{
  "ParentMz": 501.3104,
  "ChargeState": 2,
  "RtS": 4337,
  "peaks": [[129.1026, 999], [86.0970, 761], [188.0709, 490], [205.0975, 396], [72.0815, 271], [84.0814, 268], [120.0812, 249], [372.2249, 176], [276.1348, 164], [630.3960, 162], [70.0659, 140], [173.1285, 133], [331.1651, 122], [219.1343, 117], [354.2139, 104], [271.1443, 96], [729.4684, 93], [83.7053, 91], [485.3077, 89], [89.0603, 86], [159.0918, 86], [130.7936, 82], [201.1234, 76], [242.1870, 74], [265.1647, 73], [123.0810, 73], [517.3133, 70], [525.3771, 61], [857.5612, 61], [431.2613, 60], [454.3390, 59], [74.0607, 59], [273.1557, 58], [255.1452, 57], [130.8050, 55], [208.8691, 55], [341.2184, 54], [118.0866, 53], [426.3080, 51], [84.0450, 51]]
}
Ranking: {"GSKVIKIAW": "99%"}
Modifications: none | Molecular formula: C48H80N12O11 | Calculated monoisotopic mass: 1000.6070 Da | Precursor mass error: -0.7 ppm | Explained intensity: 48% | Backbone bonds with an ion: 6 of 8 | Source protein: SR-related and CTD-associated factor 8 (SCAF8, Q9UPN6) | Organism: Homo sapiens | Residues the ladder does not order: G1-S2, K6-I7
Peak annotations:
86.0970: imm(L/I)
205.0975: y1
72.0815: imm(V)
84.0814: imm(K-NH3)
372.2249: b4
276.1348: y2
630.3960: y5
354.2139: b4-H2O
729.4684: y6
485.3077: b5
159.0918: imm(W)
242.1870: internal-IK
517.3133: y4
857.5612: y7
454.3390: internal-VIKI
273.1557: b3
255.1452: b3-H2O
426.3080: internal-IKIA

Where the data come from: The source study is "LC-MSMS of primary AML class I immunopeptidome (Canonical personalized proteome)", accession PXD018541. organism=Homo sapiens. Conditions of this sample: material: leukemic blasts; clinical group: acute myeloid leukemia; extract: MHC class I peptides. Prep note: protease digestion skipped. The mass spectrometer was Q Exactive HF.